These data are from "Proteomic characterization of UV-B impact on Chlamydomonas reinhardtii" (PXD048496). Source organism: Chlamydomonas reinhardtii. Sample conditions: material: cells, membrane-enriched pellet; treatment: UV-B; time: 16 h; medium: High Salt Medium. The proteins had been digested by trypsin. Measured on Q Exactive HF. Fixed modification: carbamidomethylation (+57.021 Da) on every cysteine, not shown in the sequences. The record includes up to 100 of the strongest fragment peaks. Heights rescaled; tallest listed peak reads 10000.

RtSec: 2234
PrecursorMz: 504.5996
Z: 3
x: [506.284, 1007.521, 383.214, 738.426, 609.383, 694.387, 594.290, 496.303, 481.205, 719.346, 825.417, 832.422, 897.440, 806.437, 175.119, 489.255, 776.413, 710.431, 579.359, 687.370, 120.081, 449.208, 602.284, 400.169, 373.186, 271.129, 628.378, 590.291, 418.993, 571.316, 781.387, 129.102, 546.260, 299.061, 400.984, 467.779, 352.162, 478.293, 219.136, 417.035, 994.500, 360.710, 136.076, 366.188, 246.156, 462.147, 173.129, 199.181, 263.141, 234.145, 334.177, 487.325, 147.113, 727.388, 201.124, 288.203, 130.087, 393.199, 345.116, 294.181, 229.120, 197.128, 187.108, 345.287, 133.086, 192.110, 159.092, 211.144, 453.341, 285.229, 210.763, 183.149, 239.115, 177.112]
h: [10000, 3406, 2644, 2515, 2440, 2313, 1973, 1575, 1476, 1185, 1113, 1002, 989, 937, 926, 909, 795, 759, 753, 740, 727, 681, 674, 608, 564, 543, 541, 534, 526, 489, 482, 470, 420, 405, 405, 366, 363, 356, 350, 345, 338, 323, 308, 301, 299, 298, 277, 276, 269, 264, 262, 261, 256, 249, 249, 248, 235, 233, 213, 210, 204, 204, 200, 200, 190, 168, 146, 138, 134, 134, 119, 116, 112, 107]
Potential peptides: {"[+27.9949]-SHVELLSFHTVSK": "uncertain"}
What each peak is:
120.081 imm F
129.102 y1-H2O
130.087 y1-NH3
147.113 y1
234.145 y2
352.162 b3
481.205 b4
571.316 y5
590.291 b10^2+
594.290 b5